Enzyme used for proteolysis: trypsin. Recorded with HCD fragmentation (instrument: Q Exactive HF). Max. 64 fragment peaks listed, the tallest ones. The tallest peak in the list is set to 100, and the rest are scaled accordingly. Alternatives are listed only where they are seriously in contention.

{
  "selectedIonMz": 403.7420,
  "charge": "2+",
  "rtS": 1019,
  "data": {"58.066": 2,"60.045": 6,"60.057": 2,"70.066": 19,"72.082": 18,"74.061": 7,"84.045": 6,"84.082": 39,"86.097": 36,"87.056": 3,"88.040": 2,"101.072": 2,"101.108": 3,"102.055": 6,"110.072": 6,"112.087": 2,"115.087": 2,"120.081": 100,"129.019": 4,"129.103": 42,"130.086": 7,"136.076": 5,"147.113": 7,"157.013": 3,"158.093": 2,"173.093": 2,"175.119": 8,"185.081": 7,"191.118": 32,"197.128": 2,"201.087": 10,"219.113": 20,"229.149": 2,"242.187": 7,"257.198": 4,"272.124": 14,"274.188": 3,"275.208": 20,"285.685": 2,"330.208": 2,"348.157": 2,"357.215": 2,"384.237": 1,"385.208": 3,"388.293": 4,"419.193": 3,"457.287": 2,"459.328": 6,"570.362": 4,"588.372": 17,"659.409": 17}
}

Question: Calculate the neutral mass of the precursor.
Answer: Neutral mass = 2 × (m/z − 1.00728) = 805.469 Da.

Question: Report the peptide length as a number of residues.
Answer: 7 residues in total.

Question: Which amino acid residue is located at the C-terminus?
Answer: K, lysine.

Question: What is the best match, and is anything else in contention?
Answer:
1. FAEAIKK: 99%

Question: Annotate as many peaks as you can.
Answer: y1 (147.113) | y2 (275.208) | y3 (388.293) | y4 (459.328) | y5 (588.372) | y6 (659.409) | y6++ (330.208) | b2 (219.113) | b3 (348.157) | b4 (419.193) | y1-H2O (129.103) | y1-NH3 (130.086) | y2-H2O (257.198) | y5-H2O (570.362) | y5-H2O++ (285.685) | a2 (191.118) | internal AE-CO (173.093) | internal AE (201.087) | internal IK (242.187) | internal AEA (272.124) | internal AEAI (385.208) | immonium E-H2O (84.045) | immonium K-NH3 (84.082) | immonium L/I (86.097) | immonium K (101.108) | immonium E (102.055) | immonium F (120.081)

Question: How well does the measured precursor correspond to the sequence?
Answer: The deviation from the calculated m/z of 403.7422 is -0.4 ppm.

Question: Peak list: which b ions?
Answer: b2, b3 and b4.

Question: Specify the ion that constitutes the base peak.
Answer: m/z 120.081: immonium F, the immonium ion of phenylalanine.